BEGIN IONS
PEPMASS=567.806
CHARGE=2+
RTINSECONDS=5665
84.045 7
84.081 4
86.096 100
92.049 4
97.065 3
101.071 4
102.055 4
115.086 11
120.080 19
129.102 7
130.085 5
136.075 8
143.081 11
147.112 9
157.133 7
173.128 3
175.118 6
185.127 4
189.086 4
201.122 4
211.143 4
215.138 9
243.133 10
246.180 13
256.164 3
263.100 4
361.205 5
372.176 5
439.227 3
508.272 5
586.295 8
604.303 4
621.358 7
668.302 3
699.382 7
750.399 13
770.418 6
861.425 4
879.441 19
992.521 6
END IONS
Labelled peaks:
84.045	E-H2O immonium
84.081	K-NH3 immonium
86.096	L/I immonium
102.055	E immonium
115.086	a2
120.080	F immonium
129.102	y1-H2O
130.085	y1-NH3
143.081	b2
147.112	y1
157.133	AI-CO internal
185.127	AI internal
215.138	IE-CO internal
243.133	IE internal
246.180	y2
256.164	b3
263.100	FD internal
361.205	y3
372.176	IEQ[Deamidated] internal
508.272	y4
621.358	y5
750.399	y6
861.425	y7-H2O
879.441	y7
992.521	y8
Candidate: AAIEQ[Deamidated]LFDVK, probability 0.99
Modified residues: deamidation on Q5
Molecular formula: C52H83N11O17
Monoisotopic mass: 1133.5968 Da
Share of listed intensity explained: 80%
Cleavages seen: 8 of 9
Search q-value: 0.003
Residues the ladder does not order: none

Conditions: Conditions of this sample: organism: bacterioplankton community (unclassified bacteria); material: seawater, 0.2-3 µm filter fraction (free-living bacteria); setting: coastal North Sea, 1 m depth, spring phytoplankton bloom; time: sampling day 7; time of day: 9 pm (late); fraction: gel slice 19. The proteins had been digested by trypsin. The peptide ions were fragmented by HCD; the mass spectrometer was Q Exactive.